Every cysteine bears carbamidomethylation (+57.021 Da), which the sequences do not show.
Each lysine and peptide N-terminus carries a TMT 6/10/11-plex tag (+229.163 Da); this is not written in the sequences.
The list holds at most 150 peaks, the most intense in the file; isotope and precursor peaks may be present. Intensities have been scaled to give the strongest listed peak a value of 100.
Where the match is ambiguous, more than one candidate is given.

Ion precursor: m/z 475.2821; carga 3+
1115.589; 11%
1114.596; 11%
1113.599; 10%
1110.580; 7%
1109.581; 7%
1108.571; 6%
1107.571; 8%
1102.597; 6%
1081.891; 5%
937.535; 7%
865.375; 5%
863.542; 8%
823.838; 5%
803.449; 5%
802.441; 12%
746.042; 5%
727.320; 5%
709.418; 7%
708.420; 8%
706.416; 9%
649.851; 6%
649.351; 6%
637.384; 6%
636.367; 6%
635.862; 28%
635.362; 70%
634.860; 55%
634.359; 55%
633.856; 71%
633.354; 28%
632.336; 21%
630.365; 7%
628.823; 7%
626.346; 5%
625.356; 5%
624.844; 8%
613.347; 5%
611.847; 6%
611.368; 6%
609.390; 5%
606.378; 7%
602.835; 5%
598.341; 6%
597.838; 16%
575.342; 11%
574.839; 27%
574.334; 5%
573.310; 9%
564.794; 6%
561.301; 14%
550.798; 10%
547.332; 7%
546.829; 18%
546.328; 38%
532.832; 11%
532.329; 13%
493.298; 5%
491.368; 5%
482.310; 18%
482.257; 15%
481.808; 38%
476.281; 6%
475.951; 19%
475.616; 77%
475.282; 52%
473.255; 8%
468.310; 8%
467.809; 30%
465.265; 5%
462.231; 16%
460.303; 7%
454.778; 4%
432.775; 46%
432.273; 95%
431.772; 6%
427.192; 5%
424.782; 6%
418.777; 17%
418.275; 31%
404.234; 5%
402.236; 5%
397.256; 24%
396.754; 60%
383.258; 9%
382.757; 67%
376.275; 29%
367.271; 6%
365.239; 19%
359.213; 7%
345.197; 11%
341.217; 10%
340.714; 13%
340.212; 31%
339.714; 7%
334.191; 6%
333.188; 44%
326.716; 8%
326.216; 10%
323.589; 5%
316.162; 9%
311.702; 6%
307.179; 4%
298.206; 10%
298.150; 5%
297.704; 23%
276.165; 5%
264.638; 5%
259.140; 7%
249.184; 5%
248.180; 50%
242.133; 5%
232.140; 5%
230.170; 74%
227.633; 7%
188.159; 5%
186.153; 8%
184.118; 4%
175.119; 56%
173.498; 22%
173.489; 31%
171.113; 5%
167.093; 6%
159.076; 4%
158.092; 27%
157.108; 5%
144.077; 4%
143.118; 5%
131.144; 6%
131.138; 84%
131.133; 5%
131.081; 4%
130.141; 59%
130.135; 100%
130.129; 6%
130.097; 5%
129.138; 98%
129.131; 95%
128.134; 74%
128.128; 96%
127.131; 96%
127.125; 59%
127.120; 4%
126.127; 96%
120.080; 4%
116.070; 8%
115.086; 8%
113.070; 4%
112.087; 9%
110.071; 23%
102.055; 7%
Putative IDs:
1. EFKVTDAR, probability 90%
Modifications: only the fixed ones; Chemical formula: C58[13C]8H108N14[15N]2O18; Calculated monoisotopic mass: 1422.8237 Da; Precursor mass error: +0.6 ppm; Share of listed intensity explained: 49%; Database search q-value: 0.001; Measured neutral mass: 1422.824 Da
Assigned peaks: imm(E) at 102.055, imm(R-17) at 112.087, imm(F) at 120.080, reporter at 126.127, reporter at 127.120, reporter at 127.125, reporter at 127.131, reporter at 128.128, reporter at 128.134, reporter at 129.131, reporter at 129.138, reporter at 130.129, reporter at 130.135, reporter at 130.141, reporter at 131.133, reporter at 131.138, reporter at 131.144, y1-18 at 157.108, y1-17 at 158.092, y1 at 175.119, cleaved tag at 230.170, b1 at 359.213, b3^2+ at 432.273, b3^2+ M+1 at 432.775, y4 at 462.231, precursor^3+ at 475.282, precursor^3+ M+1 at 475.616, precursor^3+ M+2 at 475.951, precursor^3+ M+3 at 476.281, b4^2+ at 481.808, b4^2+ M+1 at 482.310, b5^2+ at 532.329, b5^2+ M+1 at 532.832, y5 at 561.301, b7^2+ at 625.356, b3 at 863.542

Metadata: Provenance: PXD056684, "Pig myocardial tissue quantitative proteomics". This one is from Sus scrofa domesticus. Sample details: strain: Large White; material: myocardial tissue. The protein sample was treated with trypsin for digestion. Data were collected with HCD fragmentation on Orbitrap Fusion.